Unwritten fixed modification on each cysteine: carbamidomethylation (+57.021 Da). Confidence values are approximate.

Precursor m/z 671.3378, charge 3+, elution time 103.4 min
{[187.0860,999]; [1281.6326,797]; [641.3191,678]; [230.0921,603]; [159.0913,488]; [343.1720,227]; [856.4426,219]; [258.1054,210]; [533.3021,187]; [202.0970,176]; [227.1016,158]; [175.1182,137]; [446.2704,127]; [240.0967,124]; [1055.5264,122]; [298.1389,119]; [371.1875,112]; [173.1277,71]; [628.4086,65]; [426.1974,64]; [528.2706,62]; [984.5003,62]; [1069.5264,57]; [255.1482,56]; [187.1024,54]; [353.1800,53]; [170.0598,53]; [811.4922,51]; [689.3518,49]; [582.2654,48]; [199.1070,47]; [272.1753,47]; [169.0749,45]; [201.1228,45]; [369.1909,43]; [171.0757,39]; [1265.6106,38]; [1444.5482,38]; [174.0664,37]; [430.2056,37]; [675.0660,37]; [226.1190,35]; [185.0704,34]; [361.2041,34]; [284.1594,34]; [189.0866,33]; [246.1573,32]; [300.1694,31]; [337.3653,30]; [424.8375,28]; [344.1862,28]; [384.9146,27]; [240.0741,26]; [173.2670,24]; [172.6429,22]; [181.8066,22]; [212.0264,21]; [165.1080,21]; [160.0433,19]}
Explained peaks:
1281.6326  y11
641.3191  y11(2+)
230.0921  b1
159.0913  immonium W
343.1720  b2
856.4426  y7
533.3021  y5
202.0970  a1
227.1016  internal PE
175.1182  y1
446.2704  y4
1055.5264  y9
298.1389  internal PEA
173.1277  internal LS-CO
426.1974  internal PEAQ
528.2706  y9(2+)
984.5003  y8
689.3518  y12-NH3(2+)
199.1070  internal PE-CO
201.1228  internal LS
171.0757  internal ST-H2O
430.2056  b3
189.0866  internal ST
246.1573  y2
Best candidate: (carb)-WLSTSIPEAQWHSSLAR
Certainty: very high
Formula: C90H134N26O27
Monoisotopic mass: 2010.9912 Da
Precursor error: +0.2 ppm
Matched intensity: 64%
Bonds covered: 11 of 16
Protein match: Fatty acid synthase (FASN, P49327)
Protein's organism: Homo sapiens

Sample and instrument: The biological source of the sample is Homo sapiens. Recorded for this sample: material: cultured cells; fraction: HILIC fraction 9. Digestion protease: trypsin. MS2 fragmentation method: HCD.